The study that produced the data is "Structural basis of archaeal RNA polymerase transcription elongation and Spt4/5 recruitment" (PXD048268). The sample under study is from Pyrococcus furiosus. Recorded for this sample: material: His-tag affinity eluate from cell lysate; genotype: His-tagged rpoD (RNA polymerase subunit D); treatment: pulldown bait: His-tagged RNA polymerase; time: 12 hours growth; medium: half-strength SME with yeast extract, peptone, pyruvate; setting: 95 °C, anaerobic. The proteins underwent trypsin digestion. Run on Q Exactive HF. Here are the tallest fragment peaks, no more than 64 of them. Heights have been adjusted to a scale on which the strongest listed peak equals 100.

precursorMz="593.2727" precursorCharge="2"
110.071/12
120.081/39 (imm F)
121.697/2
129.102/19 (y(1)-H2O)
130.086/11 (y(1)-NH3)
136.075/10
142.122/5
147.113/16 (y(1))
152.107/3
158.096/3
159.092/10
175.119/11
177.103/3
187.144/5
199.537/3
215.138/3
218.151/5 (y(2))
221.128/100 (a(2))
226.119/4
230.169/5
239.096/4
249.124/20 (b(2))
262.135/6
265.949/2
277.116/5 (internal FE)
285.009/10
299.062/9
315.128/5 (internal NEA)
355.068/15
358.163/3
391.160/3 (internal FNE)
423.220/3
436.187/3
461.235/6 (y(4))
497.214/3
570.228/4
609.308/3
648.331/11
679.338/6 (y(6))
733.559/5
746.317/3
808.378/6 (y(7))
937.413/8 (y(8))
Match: TFEEAFNEAK
P(correct): 99%
Molecular formula: C53H76N12O19; Intensity explained: 61%; From protein: Homoserine dehydrogenase (PFDSM3638_05530, A0A5C0XSD3); Protein positions: 186-195; Taxon: Pyrococcus furiosus; Measured neutral mass: 1184.531 Da